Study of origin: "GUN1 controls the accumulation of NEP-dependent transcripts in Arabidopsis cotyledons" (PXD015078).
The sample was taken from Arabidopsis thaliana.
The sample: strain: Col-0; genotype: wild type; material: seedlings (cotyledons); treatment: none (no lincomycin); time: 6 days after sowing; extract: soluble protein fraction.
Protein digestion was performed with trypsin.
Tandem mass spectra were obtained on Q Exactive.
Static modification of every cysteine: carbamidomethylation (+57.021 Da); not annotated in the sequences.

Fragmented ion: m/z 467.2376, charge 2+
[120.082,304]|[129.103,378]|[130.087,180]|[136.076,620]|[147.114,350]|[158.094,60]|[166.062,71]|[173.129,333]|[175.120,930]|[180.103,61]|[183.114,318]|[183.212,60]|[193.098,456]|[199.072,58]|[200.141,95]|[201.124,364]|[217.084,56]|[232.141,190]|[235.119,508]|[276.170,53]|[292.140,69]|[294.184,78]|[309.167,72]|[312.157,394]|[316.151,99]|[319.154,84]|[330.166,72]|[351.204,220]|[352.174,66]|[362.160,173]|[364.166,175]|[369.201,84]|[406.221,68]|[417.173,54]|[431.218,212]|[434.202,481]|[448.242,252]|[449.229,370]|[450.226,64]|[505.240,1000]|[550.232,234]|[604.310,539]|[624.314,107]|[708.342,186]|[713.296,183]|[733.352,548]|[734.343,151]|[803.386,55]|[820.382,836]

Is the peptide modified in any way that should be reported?
No modifications to list.

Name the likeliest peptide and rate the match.
#1 ISEVAGSDR [99%]

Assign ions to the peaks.
y(1)	175.120
y(4)	434.202
y(5)	505.240
y(6)	604.310
y(7)	733.352
y(8)	820.382
b(2)	201.124
b(3)	330.166
y(1)-NH3	158.094
y(4)-NH3	417.173
b(2)-H2O	183.114
b(3)-H2O	312.157
a(2)	173.129
int. SE-H2O	199.072
int. SE	217.084
int. SEV	316.151

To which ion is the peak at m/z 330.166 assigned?
The peak at m/z 330.166 is b(3): the first 3 residues (ISE), charge 1+.

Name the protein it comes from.
Transcription factor Pur-alpha 1 (PURA1, Q9SKZ1), residues 244 to 252 (other genes whose proteins hold it: 1).

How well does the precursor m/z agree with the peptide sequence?
The deviation from the calculated m/z of 467.2354 is +4.6 ppm.

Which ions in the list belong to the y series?
y1, y4, y5, y6, y7 and y8.